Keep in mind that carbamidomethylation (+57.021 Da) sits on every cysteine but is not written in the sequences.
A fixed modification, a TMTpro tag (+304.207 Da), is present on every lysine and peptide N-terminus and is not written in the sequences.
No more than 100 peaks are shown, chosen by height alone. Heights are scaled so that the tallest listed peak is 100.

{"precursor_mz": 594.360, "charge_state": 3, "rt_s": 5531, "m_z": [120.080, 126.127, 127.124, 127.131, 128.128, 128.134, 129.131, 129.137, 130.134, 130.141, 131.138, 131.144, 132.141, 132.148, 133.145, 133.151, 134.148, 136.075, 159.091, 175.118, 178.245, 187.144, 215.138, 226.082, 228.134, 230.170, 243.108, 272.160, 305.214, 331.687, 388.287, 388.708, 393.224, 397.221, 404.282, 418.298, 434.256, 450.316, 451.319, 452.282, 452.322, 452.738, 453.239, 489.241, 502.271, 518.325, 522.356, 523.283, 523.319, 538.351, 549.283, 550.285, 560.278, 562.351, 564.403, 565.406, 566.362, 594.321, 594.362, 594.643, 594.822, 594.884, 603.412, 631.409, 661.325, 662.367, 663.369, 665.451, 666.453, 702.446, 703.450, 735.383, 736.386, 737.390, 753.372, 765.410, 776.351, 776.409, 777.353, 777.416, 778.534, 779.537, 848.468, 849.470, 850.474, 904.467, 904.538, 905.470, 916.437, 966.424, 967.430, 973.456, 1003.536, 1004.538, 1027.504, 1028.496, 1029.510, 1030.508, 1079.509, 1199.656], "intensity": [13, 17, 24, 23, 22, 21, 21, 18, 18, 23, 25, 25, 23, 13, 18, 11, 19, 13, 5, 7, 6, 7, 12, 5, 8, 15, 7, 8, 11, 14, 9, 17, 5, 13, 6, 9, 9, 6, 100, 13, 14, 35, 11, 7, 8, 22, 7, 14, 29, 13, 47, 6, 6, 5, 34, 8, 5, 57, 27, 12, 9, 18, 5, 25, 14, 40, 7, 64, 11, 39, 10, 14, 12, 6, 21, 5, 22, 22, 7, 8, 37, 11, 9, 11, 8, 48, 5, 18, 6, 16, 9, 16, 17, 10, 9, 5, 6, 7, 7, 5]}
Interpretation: EDLNQVITIK
Chance of being right: 0.99
Explained intensity: 54%
Backbone bonds with an ion: 9 of 9
Protein: Golgin subfamily B member 1 (GOLGB1, Q14789)
Position in protein: 2538-2547
Taxon: Homo sapiens
Measured neutral mass: 1780.058 Da
Fragment matches: [(126.127, "reporter"), (127.124, "reporter"), (127.131, "reporter"), (128.128, "reporter"), (128.134, "reporter"), (129.131, "reporter"), (129.137, "reporter"), (130.134, "reporter"), (130.141, "reporter"), (131.138, "reporter"), (131.144, "reporter"), (132.141, "reporter"), (132.148, "reporter"), (133.145, "reporter"), (133.151, "reporter"), (134.148, "reporter"), (305.214, "whole tag"), (434.256, "b(1)"), (451.319, "y(1)"), (452.322, "y(1) M+1"), (549.283, "b(2)"), (550.285, "b(2) M+1"), (564.403, "y(2)"), (565.406, "y(2) M+1"), (594.362, "precursor^3"), (662.367, "b(3)"), (663.369, "b(3) M+1"), (665.451, "y(3)"), (666.453, "y(3) M+1"), (776.409, "b(4)"), (777.416, "b(4) M+1"), (778.534, "y(4)"), (779.537, "y(4) M+1"), (904.467, "b(5)"), (905.470, "b(5) M+1"), (1003.536, "b(6)"), (1004.538, "b(6) M+1"), (1199.656, "b(8)-18")]

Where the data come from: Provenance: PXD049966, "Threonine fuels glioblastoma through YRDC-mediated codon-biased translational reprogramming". Sampled organism(s): Homo sapiens. Experimental condition: strain: GSC456; material: glioblastoma stem cells; health: glioblastoma; fraction: 04. Digest: trypsin. Data were collected with HCD fragmentation on Orbitrap Fusion Lumos.